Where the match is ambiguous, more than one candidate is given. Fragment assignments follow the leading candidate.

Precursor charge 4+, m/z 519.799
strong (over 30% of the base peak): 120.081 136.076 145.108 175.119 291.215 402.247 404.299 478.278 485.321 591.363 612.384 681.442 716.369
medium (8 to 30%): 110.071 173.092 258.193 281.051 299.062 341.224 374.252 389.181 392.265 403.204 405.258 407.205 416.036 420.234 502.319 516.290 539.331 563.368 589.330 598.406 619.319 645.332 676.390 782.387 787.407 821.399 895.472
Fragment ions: [(291.215, "y1"), (402.247, "b3"), (136.076, "imm(Y)"), (612.384, "b5"), (145.108, "intact tag"), (120.081, "imm(F)"), (539.331, "y3"), (676.390, "y4"), (392.265, "y2"), (110.071, "imm(H)"), (374.252, "a3"), (389.181, "int PYQ"), (589.330, "y8++")]
Proposed peptides:
1) [+144.1021]-SGIPIVTSPYQIHFTK[+144.1021] (very likely, 90%)
Monoisotopic mass: 2075.1659 Da; Share of listed intensity explained: 42%; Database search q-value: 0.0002; Protein match: Complement C3 (C3, P01027); Protein's organism: Mus musculus; Observed mass: 2075.167 Da; Residues whose order the peaks leave open: S1-I3, P4-I5, V6-S8, P9-I12

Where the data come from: Source species: Mus musculus. Sample conditions: material: sperm; itraq mix: Cmtm4 knockout and wild type. Cleavage enzyme: trypsin. Which instrument? Q Exactive.